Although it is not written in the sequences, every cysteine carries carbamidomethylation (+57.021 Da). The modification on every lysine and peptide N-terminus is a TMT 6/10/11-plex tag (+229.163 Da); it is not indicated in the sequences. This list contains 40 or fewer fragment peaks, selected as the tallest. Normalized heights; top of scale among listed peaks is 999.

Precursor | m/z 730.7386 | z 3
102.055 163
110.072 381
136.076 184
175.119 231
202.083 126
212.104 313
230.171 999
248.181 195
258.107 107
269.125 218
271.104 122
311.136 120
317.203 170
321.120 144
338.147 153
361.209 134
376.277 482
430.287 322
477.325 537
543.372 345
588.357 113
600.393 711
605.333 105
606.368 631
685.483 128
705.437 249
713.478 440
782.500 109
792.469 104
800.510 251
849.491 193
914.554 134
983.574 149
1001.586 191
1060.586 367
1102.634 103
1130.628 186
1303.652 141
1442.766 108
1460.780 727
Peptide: SLLGLSNSEPNGSVETK (confident, 99%)
Formula: C88[13C]8H162N22[15N]2O33
Calculated monoisotopic mass: 2189.1945 Da
Share of listed intensity explained: 73%
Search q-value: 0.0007
Source protein: Striatin-3 (STRN3, Q13033)
Residues: 202-218
Species: Homo sapiens
Neutral mass: 2189.194 Da
Residues whose order the peaks leave open: P10-N11
Annotation: 376.277 [y(1)], 477.325 [y(2)], 606.368 [y(3)], 705.437 [y(4)], 792.469 [y(5)], 849.491 [y(6)], 1060.586 [y(8)], 317.203 [b(1)], 430.287 [b(2)], 543.372 [b(3)], 600.393 [b(4)], 713.478 [b(5)], 800.510 [b(6)], 914.554 [b(7)], 1001.586 [b(8)], 1130.628 [b(9)], 588.357 [y(3)-H2O], 782.500 [b(6)-H2O], 983.574 [b(8)-H2O], 685.483 [a(5)], 1102.634 [a(9)], 202.083 [internal-SN], 212.104 [internal-PN], 269.125 [internal-PNG], 102.055 [E immonium], 230.171 [cleaved tag]

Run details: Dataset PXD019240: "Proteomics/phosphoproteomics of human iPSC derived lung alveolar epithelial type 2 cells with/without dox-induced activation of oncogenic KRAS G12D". Sample from Homo sapiens. Recorded for this sample: strain: iPSC line with NKX2-1 GFP and SFTPC tdTomato reporters; material: iPSC-derived alveolar epithelial type 2 cells; genotype: doxycycline-inducible KRAS G12D in AAVS1; extract: whole proteome; tmt mix: doxycycline vs vehicle. The proteins underwent trypsin digestion. Acquired on Q Exactive HF-X. Where isotope peaks gave a fragment's charge, it was converted to its singly charged m/z.